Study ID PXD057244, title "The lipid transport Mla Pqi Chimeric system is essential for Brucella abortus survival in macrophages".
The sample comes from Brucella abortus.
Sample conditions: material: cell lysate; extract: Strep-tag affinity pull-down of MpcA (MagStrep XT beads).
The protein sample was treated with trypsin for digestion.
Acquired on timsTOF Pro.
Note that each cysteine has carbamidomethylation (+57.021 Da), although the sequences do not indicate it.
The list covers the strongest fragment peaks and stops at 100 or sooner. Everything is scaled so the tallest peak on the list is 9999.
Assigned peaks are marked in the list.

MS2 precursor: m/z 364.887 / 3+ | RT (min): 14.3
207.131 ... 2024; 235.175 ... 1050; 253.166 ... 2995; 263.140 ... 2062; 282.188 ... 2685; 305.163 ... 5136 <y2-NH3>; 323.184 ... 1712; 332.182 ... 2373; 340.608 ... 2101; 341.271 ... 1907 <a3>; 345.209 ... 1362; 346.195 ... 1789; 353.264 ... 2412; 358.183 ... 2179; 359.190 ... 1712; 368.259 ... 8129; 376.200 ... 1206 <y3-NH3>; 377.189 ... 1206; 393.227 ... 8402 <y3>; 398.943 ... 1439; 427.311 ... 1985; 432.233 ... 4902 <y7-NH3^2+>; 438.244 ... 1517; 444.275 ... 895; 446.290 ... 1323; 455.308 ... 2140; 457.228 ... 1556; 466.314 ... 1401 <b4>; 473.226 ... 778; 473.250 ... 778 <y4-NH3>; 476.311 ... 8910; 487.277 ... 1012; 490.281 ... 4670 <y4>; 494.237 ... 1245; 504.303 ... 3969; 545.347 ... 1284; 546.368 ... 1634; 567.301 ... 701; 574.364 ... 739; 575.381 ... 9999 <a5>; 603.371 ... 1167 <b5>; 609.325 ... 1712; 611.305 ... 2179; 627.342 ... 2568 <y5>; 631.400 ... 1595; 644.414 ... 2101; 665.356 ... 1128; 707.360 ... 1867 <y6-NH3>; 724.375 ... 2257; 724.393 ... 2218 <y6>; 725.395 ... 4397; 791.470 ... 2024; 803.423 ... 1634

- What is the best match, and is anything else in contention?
  * VIRPHPAFR: 99%

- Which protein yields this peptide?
  Cobaltochelatase subunit CobS (BruAb1_1997, Q57AN5), residues 172 to 180.

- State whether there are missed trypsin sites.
  Missed sites: 0.

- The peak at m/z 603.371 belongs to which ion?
  It is b5 at m/z 603.371: the first 5 residues (VIRPH), charge 1+.